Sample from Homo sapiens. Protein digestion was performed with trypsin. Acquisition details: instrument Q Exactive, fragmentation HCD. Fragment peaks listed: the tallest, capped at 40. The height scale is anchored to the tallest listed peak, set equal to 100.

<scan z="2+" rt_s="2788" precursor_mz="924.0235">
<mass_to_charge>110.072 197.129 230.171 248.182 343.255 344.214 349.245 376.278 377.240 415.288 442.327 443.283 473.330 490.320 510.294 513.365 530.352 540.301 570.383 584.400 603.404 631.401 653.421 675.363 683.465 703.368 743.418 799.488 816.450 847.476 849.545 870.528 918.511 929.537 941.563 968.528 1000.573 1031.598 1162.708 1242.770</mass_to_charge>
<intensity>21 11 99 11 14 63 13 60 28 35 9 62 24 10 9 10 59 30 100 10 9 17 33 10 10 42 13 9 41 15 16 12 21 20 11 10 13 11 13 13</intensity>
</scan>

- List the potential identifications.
  #1 [+229.1629]-FYYLIASETPGK[+229.1629] | 99%

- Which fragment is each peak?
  {"y1": 376.278, "y3": 530.352, "y4": 631.401, "y6": 847.476, "y7": 918.511, "y8": 1031.598, "b1": 377.240, "b2": 540.301, "b3": 703.368, "b4": 816.450, "b5": 929.537, "b6": 1000.573, "y2-18": 415.288, "y5-17": 743.418, "a1": 349.245, "tag ion": 230.171}
Apparently also in the isolation window: [+229.1629]-NVPLPVIAELPPK[+229.1629] [z=2] - b2 443.283, y2 473.330, y3 570.383, b4 653.421, y4 683.465, b6 849.545, b9 1162.708